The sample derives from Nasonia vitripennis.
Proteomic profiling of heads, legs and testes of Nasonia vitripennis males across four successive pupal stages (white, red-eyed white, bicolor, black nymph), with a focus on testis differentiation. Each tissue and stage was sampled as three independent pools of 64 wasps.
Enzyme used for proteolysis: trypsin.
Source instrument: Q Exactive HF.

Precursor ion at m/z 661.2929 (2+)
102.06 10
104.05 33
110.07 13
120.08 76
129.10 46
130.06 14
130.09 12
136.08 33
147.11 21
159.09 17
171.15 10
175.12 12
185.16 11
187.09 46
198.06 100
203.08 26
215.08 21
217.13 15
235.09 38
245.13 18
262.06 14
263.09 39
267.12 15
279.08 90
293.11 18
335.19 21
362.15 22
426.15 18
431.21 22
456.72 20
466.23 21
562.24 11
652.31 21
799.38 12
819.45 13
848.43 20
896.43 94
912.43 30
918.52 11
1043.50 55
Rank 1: MM[+15.9949]FPFWMSTK
Reliability: 85%
Runners-up: M[+15.9949]MFPFWMSTK [15%]
Formula: C62H88N12O14S3
Calculated monoisotopic mass: 1320.5705 Da
Intensity explained: 57%
Observed mass: 1320.571 Da
Stretches of unproven order: M1-M2, S8-T9
Peak annotations (first sequence):
104.05 → Imm-M
120.08 → Imm-F
129.10 → y1-18
130.09 → y1-17
147.11 → y1
159.09 → Imm-W
215.08 → b2-64
217.13 → int. FP-28
245.13 → int. FP
279.08 → b2
335.19 → y3
362.15 → b3-64
426.15 → b3
431.21 → int. PFW
466.23 → y4
562.24 → int. PFWM
652.31 → y5
799.38 → y6
896.43 → y7
1043.50 → y8